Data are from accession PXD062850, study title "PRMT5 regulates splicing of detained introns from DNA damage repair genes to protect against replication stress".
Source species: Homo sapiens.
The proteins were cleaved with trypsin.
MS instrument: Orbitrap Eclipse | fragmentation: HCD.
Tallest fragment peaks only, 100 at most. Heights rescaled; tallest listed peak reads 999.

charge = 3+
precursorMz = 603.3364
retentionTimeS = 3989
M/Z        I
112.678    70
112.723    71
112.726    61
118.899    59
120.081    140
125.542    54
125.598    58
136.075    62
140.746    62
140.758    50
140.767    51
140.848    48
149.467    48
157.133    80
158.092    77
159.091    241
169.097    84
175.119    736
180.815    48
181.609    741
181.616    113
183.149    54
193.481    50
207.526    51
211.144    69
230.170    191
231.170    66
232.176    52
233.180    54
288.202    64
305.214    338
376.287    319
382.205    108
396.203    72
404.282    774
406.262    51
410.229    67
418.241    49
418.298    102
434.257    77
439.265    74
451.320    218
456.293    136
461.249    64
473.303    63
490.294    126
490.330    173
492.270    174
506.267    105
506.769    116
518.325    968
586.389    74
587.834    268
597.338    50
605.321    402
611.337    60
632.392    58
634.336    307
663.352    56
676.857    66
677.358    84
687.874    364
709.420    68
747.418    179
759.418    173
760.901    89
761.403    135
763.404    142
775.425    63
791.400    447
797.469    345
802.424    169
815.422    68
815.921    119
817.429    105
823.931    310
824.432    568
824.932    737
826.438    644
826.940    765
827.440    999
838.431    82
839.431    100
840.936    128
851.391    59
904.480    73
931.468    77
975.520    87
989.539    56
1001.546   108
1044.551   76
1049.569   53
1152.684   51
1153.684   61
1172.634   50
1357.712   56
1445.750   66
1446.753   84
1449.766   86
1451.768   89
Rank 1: [TMTpro]-EAELLEPLMPAIR with a sodium ion in place of a proton (+21.982 Da); the site is not settled [probable, 90%]
Protein's organism: Homo sapiens | Observed mass: 1806.987 Da
Matched peaks: 158.092 is y1-NH3, 175.119 is y1, 288.202 is y2, 305.214 is intact tag, 406.262 is a1, 434.257 is b1, 439.265 is y4-NH3, 456.293 is y4, 587.834 is y10++, 634.336 is b3, 687.874 is y12++, 747.418 is b4, 797.469 is y7, 931.468 is y8-NH3, 1044.551 is y9-NH3, 1357.712 is y12-NH3, 1449.766 is b10